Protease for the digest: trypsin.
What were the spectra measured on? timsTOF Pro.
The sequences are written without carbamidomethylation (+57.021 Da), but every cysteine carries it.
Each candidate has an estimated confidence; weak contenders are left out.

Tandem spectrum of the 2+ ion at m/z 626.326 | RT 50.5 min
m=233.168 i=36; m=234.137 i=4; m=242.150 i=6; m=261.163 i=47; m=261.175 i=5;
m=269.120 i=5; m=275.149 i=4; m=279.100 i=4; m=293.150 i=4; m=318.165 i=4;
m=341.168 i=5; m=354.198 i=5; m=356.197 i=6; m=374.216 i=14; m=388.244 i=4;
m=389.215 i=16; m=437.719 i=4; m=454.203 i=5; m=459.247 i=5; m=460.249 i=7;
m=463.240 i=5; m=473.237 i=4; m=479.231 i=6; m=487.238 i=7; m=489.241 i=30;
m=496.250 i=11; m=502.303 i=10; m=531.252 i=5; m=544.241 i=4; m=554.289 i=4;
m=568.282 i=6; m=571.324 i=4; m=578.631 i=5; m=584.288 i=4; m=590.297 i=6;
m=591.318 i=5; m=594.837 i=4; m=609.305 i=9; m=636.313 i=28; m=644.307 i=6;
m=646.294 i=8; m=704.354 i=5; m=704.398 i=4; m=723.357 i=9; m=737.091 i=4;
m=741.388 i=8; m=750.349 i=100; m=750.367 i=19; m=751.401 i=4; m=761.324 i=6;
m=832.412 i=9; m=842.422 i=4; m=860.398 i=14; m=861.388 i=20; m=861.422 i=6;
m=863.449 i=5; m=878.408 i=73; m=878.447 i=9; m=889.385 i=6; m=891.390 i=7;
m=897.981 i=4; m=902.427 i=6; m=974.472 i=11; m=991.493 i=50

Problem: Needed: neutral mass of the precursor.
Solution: 1250.637 Da, which is the difference m/z − 1.00728 multiplied by 2.

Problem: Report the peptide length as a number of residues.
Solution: 11 amino acid residues.

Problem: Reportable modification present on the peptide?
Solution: Yes, the peptide is modified: formylation on S7.

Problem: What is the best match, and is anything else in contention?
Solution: LFLQNFS[+27.9949]AGAR
Confidence in the match: very likely, 90%

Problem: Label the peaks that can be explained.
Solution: y7 at 750.349 | y8 at 878.408 | y9 at 991.493 | b2 at 261.163 | a2 at 233.168 | y5 at 489.241 | y6 at 636.313 | y8-NH3 at 861.388 | internal FLQ at 389.215 | y8-H2O at 860.398 | y4 at 374.216 | y9++ at 496.250 | y9-NH3 at 974.472 | b4 at 502.303 | b7 at 878.447 | y9-H2O++ at 487.238 | b7-NH3 at 861.422 | internal LQ at 242.150

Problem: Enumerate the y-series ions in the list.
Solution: y4, y5, y6, y7, y8 and y9.